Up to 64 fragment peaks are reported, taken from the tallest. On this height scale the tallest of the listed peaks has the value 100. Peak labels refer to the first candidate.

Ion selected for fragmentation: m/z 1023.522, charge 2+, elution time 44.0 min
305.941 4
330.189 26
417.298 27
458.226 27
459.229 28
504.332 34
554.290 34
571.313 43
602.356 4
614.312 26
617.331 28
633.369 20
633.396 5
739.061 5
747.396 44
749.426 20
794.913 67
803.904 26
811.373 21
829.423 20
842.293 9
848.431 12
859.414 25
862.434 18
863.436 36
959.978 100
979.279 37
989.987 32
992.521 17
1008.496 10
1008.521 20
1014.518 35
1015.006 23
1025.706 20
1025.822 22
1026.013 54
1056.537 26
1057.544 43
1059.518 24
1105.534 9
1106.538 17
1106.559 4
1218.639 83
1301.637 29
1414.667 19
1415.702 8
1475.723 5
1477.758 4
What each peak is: 1218.639 is y10; 794.913 is y13++; 747.396 is y6; 571.313 is b5; 1014.518 is prec-H2O++; 554.290 is b5-NH3; 458.226 is b4; 1056.537 is b9; 1015.006 is prec-NH3++; 811.373 is b7-NH3; 1414.667 is b12; 862.434 is y7; 1105.534 is y9; 1475.723 is y12
Possible identities:
- SIQEIQELDKDDESLRK	99%
Modified residues: none
Formula: C85H144N24O34
Bonds covered: 8 of 16
Source protein: Rho GDP-dissociation inhibitor 1 (ARHGDIA, P52565)
Residues: 34-50
Species: Homo sapiens
Stretches of unproven order: S1-E4, Q6-E7, E13-K17

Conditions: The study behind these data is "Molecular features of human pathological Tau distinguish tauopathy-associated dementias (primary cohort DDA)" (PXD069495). The sample was obtained from Homo sapiens. Sample conditions: material: cerebral cortex; clinical group: Alzheimer disease; extract: sarkosyl-insoluble fraction. Digestion: trypsin. The data come from timsTOF Pro.